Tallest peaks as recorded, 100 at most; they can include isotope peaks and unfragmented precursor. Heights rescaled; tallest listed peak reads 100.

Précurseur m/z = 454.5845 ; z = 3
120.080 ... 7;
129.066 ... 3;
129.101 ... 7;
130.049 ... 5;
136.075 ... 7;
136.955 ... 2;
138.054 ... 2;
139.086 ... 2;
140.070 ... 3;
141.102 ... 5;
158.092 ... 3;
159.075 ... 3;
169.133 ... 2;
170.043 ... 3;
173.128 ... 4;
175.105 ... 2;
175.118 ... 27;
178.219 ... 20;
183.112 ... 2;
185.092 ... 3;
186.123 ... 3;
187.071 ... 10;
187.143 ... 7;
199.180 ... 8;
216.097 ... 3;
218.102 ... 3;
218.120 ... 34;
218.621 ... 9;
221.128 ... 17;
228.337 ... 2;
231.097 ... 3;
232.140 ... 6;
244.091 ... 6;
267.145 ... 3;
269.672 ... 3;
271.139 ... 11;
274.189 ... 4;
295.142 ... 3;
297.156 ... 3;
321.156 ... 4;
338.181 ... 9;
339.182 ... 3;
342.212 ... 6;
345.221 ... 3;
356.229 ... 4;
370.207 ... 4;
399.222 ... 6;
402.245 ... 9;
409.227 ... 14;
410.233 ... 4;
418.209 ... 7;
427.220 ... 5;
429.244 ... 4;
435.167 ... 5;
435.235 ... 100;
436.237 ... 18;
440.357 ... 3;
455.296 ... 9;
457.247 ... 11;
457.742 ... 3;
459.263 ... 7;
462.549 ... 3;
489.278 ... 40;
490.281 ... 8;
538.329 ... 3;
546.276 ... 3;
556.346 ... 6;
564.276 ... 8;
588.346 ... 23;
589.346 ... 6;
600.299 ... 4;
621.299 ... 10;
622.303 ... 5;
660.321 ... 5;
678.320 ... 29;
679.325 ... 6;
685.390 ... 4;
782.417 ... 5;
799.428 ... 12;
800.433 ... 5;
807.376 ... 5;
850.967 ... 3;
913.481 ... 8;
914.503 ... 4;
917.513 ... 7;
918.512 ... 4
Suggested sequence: ETTISK(+114.04)VSQVR
P(correct): 0.99
Modifications: a diglycine remnant of ubiquitin on K6 | Calculated mass: 1360.7310 Da | Error: +0.5 ppm | Protein's organism: Homo sapiens | Order not fixed by the main ion series: E1-T2, T3-I4, S5-K6
Annotated peaks: y1 = 175.118, y2 = 274.189, y3 = 402.245, y4 = 489.278, y5 = 588.346, y7 = 917.513, y7++ = 459.263, b2 = 231.097, y1-NH3 = 158.092, b4-H2O = 427.220, int SK(+114.04)V = 429.244, y4 isotope = 490.281, y5 isotope = 589.346, y7 isotope = 918.512

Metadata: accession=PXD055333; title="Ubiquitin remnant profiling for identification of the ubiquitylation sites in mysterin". Sample source (organism): Homo sapiens. Sample details: strain: HEK293T; material: cells; extract: K-ε-GG ubiquitin remnant peptide enrichment. The protease used was trypsin. Instrument = Orbitrap Fusion Lumos; fragmentation = HCD.